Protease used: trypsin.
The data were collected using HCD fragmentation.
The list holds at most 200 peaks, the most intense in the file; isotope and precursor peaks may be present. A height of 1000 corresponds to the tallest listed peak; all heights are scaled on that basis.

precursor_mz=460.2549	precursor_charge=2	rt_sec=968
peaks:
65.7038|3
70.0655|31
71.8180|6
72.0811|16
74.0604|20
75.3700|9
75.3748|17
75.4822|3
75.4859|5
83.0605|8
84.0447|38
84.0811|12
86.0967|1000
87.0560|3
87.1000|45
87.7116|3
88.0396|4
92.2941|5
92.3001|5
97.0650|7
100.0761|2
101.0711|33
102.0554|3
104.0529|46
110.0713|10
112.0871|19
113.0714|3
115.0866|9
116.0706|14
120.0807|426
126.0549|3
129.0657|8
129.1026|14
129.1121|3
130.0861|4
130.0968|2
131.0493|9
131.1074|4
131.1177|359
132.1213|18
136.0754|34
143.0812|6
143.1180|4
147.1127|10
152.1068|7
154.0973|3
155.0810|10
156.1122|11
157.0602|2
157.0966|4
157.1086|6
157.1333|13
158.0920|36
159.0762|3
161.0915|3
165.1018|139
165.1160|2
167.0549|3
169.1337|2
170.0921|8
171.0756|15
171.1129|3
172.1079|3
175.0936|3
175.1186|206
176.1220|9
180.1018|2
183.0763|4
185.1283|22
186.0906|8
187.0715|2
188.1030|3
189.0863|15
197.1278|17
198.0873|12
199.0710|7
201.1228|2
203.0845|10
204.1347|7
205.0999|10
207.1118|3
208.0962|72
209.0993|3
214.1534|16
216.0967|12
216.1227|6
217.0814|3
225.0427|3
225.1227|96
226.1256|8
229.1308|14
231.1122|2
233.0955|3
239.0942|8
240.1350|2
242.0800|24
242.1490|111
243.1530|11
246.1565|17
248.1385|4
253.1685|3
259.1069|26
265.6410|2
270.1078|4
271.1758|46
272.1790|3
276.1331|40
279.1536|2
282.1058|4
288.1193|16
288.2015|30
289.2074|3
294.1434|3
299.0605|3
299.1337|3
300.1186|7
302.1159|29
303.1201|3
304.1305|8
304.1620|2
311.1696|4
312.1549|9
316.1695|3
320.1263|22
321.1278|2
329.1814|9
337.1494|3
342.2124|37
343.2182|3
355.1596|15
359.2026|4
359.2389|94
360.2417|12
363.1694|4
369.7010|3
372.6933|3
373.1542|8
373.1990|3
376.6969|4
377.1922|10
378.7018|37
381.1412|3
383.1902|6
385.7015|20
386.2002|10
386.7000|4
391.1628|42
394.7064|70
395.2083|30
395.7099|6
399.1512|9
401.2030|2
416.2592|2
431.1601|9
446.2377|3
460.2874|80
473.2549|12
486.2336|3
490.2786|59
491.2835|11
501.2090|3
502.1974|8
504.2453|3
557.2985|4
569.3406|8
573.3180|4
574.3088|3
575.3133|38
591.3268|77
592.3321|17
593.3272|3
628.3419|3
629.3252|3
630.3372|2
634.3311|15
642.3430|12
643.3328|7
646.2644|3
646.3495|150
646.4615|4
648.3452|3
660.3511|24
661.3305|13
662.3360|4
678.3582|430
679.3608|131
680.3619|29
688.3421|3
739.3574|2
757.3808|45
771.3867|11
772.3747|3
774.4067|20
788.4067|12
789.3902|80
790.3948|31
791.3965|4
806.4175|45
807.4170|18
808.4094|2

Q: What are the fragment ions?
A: [(74.0604, "T immonium"), (84.0447, "Q-NH3 immonium"), (86.0967, "L/I immonium"), (87.1000, "L/I immonium 13C"), (101.0711, "Q immonium"), (104.0529, "M immonium"), (112.0871, "R-NH3 immonium"), (129.1121, "R immonium"), (157.1086, "y1-H2O"), (157.1333, "int AL-CO"), (158.0920, "y1-NH3"), (161.0915, "int ST-CO"), (171.0756, "int ST-H2O"), (175.1186, "y1"), (176.1220, "y1 13C"), (185.1283, "int AL"), (188.1030, "int QS-CO"), (189.0863, "int ST"), (198.0873, "int QS-H2O"), (203.0845, "int MA"), (205.0999, "int TM-CO"), (214.1534, "a2"), (216.0967, "int QS"), (225.1227, "b2-NH3"), (226.1256, "b2-NH3 13C"), (233.0955, "int TM"), (242.1490, "b2"), (243.1530, "b2 13C"), (271.1758, "y2-NH3"), (272.1790, "y2-NH3 13C"), (288.2015, "y2"), (289.2074, "y2 13C"), (302.1159, "int STM-H2O"), (303.1201, "int STM-H2O 13C"), (304.1305, "int TMA"), (311.1696, "b3-H2O"), (312.1549, "b3-NH3"), (316.1695, "int MAL"), (320.1263, "int STM"), (321.1278, "int STM 13C"), (329.1814, "b3"), (342.2124, "y3-NH3"), (343.2182, "y3-NH3 13C"), (359.2389, "y3"), (360.2417, "y3 13C"), (391.1628, "int STMA"), (394.7064, "y7-H2O^2+"), (395.2083, "y7-H2O^2+ 13C"), (395.7099, "y7-H2O^2+ 13C2"), (473.2549, "y4-NH3"), (490.2786, "y4"), (491.2835, "y4 13C"), (573.3180, "y5-H2O"), (591.3268, "y5"), (592.3321, "y5 13C"), (660.3511, "y6-H2O"), (661.3305, "y6-NH3"), (662.3360, "y6-NH3 13C"), (678.3582, "y6"), (679.3608, "y6 13C"), (680.3619, "y6 13C2"), (788.4067, "y7-H2O"), (789.3902, "y7-NH3"), (790.3948, "y7-NH3 13C"), (791.3965, "y7-NH3 13C2"), (806.4175, "y7"), (807.4170, "y7 13C")]

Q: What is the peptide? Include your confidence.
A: LQSTMALR (0.99)
Further peaks fit a co-eluting peptide: FQADTLAR (2+, m/z 461.24): y2 246.1565, b2 276.1331, y4 460.2874, y5 575.3133, y6 646.3495, y7 774.4067